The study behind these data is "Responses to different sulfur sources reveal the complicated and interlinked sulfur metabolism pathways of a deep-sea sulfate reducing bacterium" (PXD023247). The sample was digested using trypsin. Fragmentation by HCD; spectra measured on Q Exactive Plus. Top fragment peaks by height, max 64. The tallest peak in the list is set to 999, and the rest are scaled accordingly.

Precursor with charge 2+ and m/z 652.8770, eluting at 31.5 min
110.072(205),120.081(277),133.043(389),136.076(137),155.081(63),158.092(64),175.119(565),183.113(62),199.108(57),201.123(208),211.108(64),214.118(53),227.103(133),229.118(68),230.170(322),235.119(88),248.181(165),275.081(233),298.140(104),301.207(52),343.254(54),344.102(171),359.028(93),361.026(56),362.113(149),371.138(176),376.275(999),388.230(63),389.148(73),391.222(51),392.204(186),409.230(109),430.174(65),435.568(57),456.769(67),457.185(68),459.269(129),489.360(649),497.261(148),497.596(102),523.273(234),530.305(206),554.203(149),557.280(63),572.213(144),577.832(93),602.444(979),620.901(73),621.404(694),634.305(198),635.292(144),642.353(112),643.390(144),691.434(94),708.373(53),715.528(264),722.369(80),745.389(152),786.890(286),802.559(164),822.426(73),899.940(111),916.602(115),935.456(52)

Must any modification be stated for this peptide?
Yes, this peptide has carbamidomethylation on C3 and a TMT 6/10/11-plex tag on K9.

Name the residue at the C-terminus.
K (lysine).

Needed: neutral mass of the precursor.
In daltons, 1303.739, from (m/z − 1.00728) × 2.

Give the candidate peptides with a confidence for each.
EVC(+57.02)NSILIK(+229.16) (high)

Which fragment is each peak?
Imm-C(cam) (133.043), a(2) (201.123), b(2)-H2O (211.108), b(2) (229.118), intact tag (230.170), internal-C(+57.02)NS-H2O (344.102), internal-C(+57.02)NS (362.113), b(3)-H2O (371.138), y(1) (376.275), b(3) (389.148), y(2) (489.360), y(7)-NH3^2+ (530.305), b(5)-H2O (572.213), y(3) (602.444), y(4) (715.528), y(5) (802.559), y(6) (916.602)

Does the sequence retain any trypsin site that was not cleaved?
No site was missed.

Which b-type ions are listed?
b2 and b3.

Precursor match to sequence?
The m/z should be 652.8759 in theory, so the error is +1.7 ppm.

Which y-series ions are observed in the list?
y1, y2, y3, y4, y5 and y6.